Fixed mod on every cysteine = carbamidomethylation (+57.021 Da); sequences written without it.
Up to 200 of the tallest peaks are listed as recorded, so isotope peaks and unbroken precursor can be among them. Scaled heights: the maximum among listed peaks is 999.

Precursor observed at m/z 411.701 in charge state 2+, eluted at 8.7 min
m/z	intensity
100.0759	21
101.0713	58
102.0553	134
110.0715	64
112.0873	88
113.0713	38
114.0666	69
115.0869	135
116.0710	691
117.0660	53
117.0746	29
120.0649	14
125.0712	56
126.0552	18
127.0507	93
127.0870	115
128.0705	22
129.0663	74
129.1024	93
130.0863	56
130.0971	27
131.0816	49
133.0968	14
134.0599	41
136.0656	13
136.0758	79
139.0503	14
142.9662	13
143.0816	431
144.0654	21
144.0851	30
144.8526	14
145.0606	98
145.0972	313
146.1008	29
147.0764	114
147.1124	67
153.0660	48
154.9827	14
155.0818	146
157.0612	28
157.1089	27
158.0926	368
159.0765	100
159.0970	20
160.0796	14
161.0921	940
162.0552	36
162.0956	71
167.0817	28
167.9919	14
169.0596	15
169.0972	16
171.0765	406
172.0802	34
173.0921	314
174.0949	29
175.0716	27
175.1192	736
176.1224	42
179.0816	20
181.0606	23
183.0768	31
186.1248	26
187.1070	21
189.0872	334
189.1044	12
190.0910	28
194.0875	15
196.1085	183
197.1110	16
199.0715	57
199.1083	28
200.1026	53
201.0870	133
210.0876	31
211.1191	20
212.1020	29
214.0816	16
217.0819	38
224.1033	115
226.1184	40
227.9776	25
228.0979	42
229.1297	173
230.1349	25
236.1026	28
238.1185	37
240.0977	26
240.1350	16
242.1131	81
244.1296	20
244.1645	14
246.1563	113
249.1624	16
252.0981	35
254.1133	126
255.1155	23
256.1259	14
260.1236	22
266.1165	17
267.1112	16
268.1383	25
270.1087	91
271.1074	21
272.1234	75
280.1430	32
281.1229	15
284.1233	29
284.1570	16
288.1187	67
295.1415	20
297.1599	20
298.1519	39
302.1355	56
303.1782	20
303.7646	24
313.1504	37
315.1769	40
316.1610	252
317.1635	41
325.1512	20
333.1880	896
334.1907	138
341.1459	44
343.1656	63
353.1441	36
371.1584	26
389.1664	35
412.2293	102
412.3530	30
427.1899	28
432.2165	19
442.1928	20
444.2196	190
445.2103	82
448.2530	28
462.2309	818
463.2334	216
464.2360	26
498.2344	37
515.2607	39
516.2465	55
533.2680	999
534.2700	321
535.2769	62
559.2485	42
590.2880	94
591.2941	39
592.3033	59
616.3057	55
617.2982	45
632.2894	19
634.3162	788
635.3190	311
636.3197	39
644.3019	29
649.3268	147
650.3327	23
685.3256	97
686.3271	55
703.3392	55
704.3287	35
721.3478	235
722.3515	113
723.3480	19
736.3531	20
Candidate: TSTAESAR (0.99)
Modified residues: none
Formula: C31H55N11O15
Calculated monoisotopic mass: 821.3879 Da
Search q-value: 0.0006
Measured neutral mass: 821.387 Da
Annotated peaks: immonium E 102.0553, immonium R-NH3 112.0873, internal-SA-CO 131.0816, internal-TA-CO 145.0972, internal-TA-CO iso1 146.1008, internal-TA-H2O 155.0818, y1-H2O 157.1089, y1-NH3 158.0926, internal-SA 159.0765, y1-NH3 iso1 159.0970, internal-SA iso1 160.0796, a2 161.0921, a2 iso1 162.0956, b2-H2O 171.0765, b2-H2O iso1 172.0802, internal-TA 173.0921, internal-TA iso1 174.0949, y1 175.1192, y1 iso1 176.1224, internal-AE-H2O 183.0768, b2 189.0872, b2 iso1 190.0910, internal-ES-H2O 199.0715, internal-AE 201.0870, internal-ES 217.0819, y2-NH3 229.1297, y2-NH3 iso1 230.1349, internal-STA-H2O 242.1131, y2 246.1563, internal-STA 260.1236, internal-AES-H2O 270.1087, b3-H2O 272.1234, internal-TAE-H2O 284.1233, internal-AES 288.1187, internal-TAE 302.1355, y3-H2O 315.1769, y3-NH3 316.1610, y3-NH3 iso1 317.1635, y3 333.1880, y3 iso1 334.1907, b4-H2O 343.1656, internal-STAE 389.1664, y4-H2O 444.2196, y4 462.2309, y4 iso1 463.2334, y4 iso2 464.2360, y5-H2O 515.2607, y5-NH3 516.2465, y5 533.2680, y5 iso1 534.2700, y5 iso2 535.2769, y6-H2O 616.3057, y6 634.3162, y6 iso1 635.3190, y6 iso2 636.3197, y7-H2O 703.3392, y7 721.3478, y7 iso1 722.3515

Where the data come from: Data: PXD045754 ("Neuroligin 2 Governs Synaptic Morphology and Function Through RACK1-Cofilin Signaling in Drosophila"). Sample organism: Drosophila melanogaster. The sample: extract: affinity pull-down. Peptides were produced with trypsin as the protease. Spectra were acquired by HCD fragmentation; the instrument was Q Exactive.